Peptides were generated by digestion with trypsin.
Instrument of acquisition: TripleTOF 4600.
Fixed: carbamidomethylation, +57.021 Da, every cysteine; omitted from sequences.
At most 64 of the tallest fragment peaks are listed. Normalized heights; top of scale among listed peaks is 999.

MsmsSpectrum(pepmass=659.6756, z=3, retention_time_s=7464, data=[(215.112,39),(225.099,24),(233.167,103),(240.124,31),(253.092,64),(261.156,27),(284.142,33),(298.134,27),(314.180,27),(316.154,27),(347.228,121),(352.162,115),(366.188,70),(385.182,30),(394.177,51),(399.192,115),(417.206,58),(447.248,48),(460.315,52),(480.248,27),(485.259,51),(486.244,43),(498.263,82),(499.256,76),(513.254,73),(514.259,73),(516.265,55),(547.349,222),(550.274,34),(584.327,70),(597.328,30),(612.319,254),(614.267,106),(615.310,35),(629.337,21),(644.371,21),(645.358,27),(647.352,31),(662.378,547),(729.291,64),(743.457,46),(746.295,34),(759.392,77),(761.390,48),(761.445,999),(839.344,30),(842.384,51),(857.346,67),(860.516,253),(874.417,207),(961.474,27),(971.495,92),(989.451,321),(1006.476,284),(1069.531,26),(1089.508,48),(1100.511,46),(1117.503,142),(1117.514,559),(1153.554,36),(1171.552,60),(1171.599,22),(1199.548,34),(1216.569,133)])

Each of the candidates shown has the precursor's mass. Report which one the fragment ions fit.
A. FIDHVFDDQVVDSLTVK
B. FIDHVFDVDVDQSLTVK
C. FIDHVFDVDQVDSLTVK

Answer: A (FIDHVFDDQVVDSLTVK).

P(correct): 99%
Fragment assignments: 233.167 = a2; 261.156 = b2; 316.154 = int(DSL); 347.228 = y3; 352.162 = int(DHV); 460.315 = y4; 513.254 = b4; 547.349 = y5; 584.327 = a5; 612.319 = b5; 644.371 = y6-H2O; 645.358 = y6-NH3; 662.378 = y6; 759.392 = b6; 761.445 = y7; 860.516 = y8; 874.417 = b7; 989.451 = b8; 1089.508 = a9; 1117.503 = b9; 1199.548 = b10-NH3; 1216.569 = b10